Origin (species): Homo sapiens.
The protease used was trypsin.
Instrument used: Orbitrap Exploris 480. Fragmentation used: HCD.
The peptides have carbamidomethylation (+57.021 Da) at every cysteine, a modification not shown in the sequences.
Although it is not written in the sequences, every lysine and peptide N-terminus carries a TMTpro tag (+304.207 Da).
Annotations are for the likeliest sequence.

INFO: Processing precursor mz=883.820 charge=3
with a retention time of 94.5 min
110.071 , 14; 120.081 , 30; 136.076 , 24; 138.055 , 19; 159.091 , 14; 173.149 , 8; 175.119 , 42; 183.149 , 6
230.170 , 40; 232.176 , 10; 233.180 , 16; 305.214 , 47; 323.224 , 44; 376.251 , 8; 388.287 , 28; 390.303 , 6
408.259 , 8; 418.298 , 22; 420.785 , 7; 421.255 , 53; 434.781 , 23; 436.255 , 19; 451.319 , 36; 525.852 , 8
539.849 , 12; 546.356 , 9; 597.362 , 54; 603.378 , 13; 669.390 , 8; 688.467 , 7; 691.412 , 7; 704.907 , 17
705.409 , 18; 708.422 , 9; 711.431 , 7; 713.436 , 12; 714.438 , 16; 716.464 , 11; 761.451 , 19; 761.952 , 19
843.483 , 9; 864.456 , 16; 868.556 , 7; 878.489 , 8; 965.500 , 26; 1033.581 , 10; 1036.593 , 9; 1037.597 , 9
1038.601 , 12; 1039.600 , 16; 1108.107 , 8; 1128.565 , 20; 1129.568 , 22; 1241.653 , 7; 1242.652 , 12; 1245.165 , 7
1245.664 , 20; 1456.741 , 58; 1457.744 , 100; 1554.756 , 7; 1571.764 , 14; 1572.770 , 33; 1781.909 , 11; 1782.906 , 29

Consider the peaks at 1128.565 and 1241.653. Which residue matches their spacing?
The gap amounts to 113.088; the matching residue is leucine or isoleucine (L/I) at residue mass 113.084.

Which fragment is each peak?
175.119,y1+ +R
421.255,y3+ +FV
864.456,y8+
965.500,y9+ +T
1128.565,y10+ +Y
1241.653,y11+ +L
1456.741,y14+ +GSA
1571.764,y15+ +D
1781.909,y17+ +PL
436.255,b1+ +M
868.556,b2+ +K
434.781,b2++
539.849,b4++ +PL
597.362,b5++ +D
669.390,b7++ +GS
704.907,b8++ +A
761.451,b9++ +L
408.259,a1+
120.081,imm F
136.076,imm Y
305.214,intact tag
705.409,b8++ isotope
761.952,b9++ isotope
1129.568,y10+ isotope
1457.744,y14+ isotope

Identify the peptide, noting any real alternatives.
- MKPLDGSALYTGSALDFVR	confident, 99%

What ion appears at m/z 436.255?
mz=436.255; ion=b1+; description=the first residue (M), charge 1+

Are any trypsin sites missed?
No missed sites.